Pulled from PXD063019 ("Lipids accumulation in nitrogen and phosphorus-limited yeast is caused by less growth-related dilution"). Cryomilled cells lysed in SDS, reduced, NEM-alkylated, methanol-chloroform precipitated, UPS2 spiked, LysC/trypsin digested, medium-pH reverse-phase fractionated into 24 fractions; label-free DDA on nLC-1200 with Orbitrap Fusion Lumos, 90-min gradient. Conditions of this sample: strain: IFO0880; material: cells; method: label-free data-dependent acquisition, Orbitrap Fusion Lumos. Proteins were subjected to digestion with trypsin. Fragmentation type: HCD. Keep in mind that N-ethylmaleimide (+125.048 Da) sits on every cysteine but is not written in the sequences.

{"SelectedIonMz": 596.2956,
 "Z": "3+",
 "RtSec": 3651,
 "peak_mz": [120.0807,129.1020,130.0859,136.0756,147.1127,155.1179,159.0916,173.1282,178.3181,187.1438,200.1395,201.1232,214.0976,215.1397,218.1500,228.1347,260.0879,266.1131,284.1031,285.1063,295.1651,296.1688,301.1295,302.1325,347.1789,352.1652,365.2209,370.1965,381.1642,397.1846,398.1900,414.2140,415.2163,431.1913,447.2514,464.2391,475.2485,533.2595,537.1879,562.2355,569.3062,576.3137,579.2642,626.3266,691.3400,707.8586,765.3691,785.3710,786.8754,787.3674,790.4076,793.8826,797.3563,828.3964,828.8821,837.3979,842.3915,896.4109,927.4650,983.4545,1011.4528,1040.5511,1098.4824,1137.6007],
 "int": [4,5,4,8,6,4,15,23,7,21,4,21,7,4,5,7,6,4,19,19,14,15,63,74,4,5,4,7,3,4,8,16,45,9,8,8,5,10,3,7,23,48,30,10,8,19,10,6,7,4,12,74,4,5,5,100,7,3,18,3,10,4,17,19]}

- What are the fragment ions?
  y1 +K 147.1127; y2 +A 218.1500; y3 +F 365.2209; y5 +PN 576.3137; y6 +D 691.3400; y7 +V 790.4076; y8 +H 927.4650; y8^2+ 464.2391; y9 +L 1040.5511; y10 +P 1137.6007; y10^2+ 569.3062; y11^2+ +N 626.3266; y12^2+ +Y 707.8586; y13^2+ +D 765.3691; y14^2+ +G 793.8826; y15^2+ +S 837.3979; b2 +LS 201.1232; b14^2+ 785.3710; y1-18 129.1020; y1-17 130.0859; y2-18 200.1395; y15-18^2+ 828.3964; y15-17^2+ 828.8821; a2 173.1282; internal SGD 260.0879; immonium F 120.0807; immonium Y 136.0756

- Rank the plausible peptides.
  LSGDYNPLHVDPNFAK (confidence 99%)

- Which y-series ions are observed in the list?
  y1, y2, y3, y5, y6, y7, y8, y9, y10, y11, y12, y13, y14 and y15.

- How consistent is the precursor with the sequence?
  The m/z should be 596.2968 in theory, so the error is -2.0 ppm.

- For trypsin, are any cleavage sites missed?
  No.

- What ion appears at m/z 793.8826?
  Ion y14^2+ is the peak at m/z 793.8826: the last 14 residues (GDYNPLHVDPNFAK), charge 2+.